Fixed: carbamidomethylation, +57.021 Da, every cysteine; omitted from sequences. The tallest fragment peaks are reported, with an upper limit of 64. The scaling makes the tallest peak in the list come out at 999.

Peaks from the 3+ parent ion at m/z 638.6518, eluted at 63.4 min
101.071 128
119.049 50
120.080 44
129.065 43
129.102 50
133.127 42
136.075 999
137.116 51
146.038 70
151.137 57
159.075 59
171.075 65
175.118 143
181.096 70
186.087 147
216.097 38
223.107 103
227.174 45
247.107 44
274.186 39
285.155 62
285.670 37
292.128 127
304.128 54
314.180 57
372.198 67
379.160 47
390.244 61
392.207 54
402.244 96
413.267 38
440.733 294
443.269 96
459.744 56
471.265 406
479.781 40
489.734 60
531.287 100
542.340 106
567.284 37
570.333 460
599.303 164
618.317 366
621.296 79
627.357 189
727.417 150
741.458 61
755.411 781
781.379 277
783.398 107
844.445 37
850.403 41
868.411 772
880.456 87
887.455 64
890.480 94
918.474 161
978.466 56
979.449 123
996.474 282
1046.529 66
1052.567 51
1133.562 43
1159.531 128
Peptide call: RGSAVVGQYQSYSEQVR
Chance of being right: 99%
Modified residues: none
Error: -2.9 ppm
Explained intensity: 78%
Backbone bonds with an ion: 13 of 16
From protein: GDH/6PGL endoplasmic bifunctional protein (H6PD, O95479)
Protein's organism: Homo sapiens
Precursor neutral mass: 1912.934 Da
Peak assignments: 175.118: y1, 274.186: y2, 402.244: y3, 531.287: y4, 618.317: y5, 781.379: y6, 868.411: y7, 996.474: y8, 1159.531: y9, 372.198: b4, 471.265: b5, 570.333: b6, 285.670: b6++, 627.357: b7, 314.180: b7++, 755.411: b8, 918.474: b9, 459.744: b9++, 1046.529: b10, 1133.562: b11, 567.284: b11++, 850.403: y7-H2O, 978.466: y8-H2O, 979.449: y8-NH3, 489.734: y8-H2O++, 443.269: a5, 542.340: a6, 727.417: a8, 890.480: a9, 159.075: int. SA, 186.087: int. GQ, 216.097: int. QS, 285.155: int. VGQ, 292.128: int. QY, 379.160: int. YQS, 101.071: immonium Q, 136.075: immonium Y

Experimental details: The sample under study is from Homo sapiens. Sample details: material: cultured cells; method: SILAC triplex (light, medium, heavy), Q Exactive HCD DDA; mixed cell types: embryonic stem cells, embryonic stem cell-derived MSC, bone marrow-derived MSC; extract: cytosolic protein fraction; fraction: 11. Dissociation method: HCD.